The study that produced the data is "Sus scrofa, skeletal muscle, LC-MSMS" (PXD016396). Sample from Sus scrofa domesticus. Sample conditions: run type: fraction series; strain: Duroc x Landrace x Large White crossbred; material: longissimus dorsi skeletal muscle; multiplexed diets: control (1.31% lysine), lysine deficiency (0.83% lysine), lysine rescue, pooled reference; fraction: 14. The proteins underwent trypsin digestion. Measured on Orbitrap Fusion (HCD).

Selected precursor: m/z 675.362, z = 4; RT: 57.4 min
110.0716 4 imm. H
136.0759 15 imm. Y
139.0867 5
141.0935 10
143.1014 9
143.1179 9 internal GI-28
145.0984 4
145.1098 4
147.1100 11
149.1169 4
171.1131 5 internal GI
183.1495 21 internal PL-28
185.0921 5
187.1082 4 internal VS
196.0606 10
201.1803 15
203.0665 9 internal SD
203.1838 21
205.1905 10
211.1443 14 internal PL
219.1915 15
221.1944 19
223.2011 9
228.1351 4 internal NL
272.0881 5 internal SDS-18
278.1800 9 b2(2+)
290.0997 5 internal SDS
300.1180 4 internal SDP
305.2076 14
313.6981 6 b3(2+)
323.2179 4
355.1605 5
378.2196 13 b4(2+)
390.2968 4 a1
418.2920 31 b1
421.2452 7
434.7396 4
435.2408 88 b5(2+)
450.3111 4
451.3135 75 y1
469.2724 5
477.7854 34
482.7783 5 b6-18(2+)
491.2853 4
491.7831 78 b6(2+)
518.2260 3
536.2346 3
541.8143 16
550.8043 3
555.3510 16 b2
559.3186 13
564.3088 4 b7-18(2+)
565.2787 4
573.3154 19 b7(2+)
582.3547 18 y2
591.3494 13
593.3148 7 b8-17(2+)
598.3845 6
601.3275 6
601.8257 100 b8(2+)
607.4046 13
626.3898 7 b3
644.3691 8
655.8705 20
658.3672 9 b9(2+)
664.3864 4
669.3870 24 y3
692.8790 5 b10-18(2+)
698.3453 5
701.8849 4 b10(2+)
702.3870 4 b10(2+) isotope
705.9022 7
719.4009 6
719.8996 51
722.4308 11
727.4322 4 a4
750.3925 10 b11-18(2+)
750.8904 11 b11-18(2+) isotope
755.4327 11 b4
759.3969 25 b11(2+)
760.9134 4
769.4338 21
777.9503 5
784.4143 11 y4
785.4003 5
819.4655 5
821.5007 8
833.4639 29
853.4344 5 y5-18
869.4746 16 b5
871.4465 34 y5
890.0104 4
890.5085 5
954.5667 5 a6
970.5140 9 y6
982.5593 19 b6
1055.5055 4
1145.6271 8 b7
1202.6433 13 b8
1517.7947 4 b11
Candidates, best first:
1. [iTRAQ8plex]-IHAENLYGISDPLVSDSMK[iTRAQ8plex] isolated at M+1: high
Chemical formula: C105[13C]14H193N29[15N]2O37S; Share of listed intensity explained: 61%; Bonds covered: 17 of 18; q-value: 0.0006; Neutral mass: 2697.419 Da (M+1 peak); Order not shown by the fragments: P12-L13